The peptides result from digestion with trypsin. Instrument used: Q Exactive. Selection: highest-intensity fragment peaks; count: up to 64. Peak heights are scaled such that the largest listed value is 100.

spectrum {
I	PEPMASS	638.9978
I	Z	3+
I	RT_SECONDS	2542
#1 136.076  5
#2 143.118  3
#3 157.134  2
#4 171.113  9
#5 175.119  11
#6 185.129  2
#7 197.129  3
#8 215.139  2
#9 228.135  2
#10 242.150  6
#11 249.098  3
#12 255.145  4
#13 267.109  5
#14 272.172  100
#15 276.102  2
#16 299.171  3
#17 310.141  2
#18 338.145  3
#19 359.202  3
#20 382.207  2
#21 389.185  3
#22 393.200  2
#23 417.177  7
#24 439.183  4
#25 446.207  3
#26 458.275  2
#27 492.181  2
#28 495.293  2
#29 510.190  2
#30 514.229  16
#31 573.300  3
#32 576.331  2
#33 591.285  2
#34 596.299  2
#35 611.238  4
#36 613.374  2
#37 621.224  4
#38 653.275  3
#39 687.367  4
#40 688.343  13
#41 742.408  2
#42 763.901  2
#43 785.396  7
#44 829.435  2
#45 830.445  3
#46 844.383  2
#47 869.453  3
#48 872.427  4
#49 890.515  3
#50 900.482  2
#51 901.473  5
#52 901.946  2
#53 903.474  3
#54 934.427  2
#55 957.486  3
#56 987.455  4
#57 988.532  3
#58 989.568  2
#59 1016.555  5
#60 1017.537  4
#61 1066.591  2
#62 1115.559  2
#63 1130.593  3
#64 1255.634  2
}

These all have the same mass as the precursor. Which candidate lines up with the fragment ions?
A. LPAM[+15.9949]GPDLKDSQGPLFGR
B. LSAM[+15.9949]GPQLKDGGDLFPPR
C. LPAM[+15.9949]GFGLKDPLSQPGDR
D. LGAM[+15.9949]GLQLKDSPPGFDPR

Which one? D, LGAM[+15.9949]GLQLKDSPPGFDPR. Matched fragment ions of the b and y series: 1 for A, 2 for B, 2 for C and 15 for D.

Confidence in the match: 99%
Interpreted peaks: 272.172 = y2, 514.229 = PPGFD internal, 688.343 = y6, 175.119 = y1, 171.113 = b2, 785.396 = y7, 417.177 = PGFD internal, 242.150 = b3, 987.455 = y9, 872.427 = y8, 255.145 = y2-NH3, 446.207 = b5, 299.171 = GLQ internal, 389.185 = b4, 1130.593 = b11, 143.118 = a2, 495.293 = b6-CH4SO, 763.901 = y14^2, 276.102 = GAM[+15.9949] internal, 1066.591 = b11-CH4SO, 591.285 = y5, 393.200 = y7^2, 382.207 = b5-CH4SO, 1115.559 = y10